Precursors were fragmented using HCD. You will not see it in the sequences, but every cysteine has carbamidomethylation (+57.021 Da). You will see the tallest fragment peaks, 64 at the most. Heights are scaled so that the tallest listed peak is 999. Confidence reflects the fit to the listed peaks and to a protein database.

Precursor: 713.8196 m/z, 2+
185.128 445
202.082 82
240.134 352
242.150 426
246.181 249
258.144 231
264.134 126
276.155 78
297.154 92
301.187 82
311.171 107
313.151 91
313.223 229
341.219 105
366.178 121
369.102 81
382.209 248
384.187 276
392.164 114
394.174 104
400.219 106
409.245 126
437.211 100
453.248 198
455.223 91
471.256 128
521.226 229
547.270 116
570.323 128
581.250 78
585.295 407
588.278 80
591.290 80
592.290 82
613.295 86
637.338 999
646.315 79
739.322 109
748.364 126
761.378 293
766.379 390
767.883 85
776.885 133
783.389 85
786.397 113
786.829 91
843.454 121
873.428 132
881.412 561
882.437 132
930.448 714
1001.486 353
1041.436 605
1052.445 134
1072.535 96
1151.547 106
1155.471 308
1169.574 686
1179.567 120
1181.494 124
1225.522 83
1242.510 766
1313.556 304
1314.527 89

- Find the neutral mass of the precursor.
  Mass (neutral) 1425.625 Da, computed as (m/z − 1.00728) × 2.

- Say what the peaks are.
  246.181: y2, 409.245: y3, 637.338: y5, 766.379: y6, 881.412: y7, 1041.436: y8, 521.226: y8++, 1155.471: y9, 1242.510: y10, 1313.556: y11, 185.128: b2, 748.364: y6-H2O, 392.164: PMY internal

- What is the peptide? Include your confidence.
  LASNCDEPMYVK
Probability correct: 99%
Next best: none close

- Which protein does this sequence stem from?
  Small ribosomal subunit protein eS12 (RPS12, P25398), residues 52 to 63.

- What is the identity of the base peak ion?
  The peak at m/z 637.338 is y5: the last 5 residues (PMYVK), charge 1+.